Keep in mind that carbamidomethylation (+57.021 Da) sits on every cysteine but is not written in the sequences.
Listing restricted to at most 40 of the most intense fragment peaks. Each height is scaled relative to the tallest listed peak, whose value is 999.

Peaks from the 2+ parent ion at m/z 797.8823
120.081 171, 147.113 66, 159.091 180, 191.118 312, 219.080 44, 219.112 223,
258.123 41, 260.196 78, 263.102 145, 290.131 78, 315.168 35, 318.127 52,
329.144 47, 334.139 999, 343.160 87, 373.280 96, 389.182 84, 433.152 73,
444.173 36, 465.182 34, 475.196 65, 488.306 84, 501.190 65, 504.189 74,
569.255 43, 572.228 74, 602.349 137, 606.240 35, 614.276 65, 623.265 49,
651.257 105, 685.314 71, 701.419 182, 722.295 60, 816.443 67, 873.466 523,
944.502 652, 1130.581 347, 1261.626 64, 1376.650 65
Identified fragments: 120.081 = immonium F, 147.113 = y1, 159.091 = immonium W, 191.118 = a2, 219.112 = b2, 258.123 = internal WA, 260.196 = y2, 263.102 = internal FD, 290.131 = internal MW-CO, 318.127 = internal MW, 329.144 = internal DVN, 334.139 = b3, 343.160 = internal NDL, 373.280 = y3, 433.152 = internal DMW, 444.173 = internal DVND, 465.182 = b4, 488.306 = y4, 504.189 = internal DMWA, 602.349 = y5, 623.265 = a5, 651.257 = b5, 701.419 = y6, 722.295 = b6, 816.443 = y7, 873.466 = y8, 944.502 = y9, 1130.581 = y10, 1261.626 = y11, 1376.650 = y12
Assignment: AFDMWAGDVNDLLK (very high)
PTMs: none | Formula: C72H107N17O22S | Monoisotopic mass: 1593.7497 Da | Error: +0.2 ppm | Explained intensity: 90% | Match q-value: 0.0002 | Neutral mass: 1593.750 Da

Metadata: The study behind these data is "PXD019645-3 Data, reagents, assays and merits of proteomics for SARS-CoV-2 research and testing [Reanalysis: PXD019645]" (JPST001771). Recorded for this sample: material: cells. Protease: trypsin. The measurements were made on Orbitrap Fusion Lumos.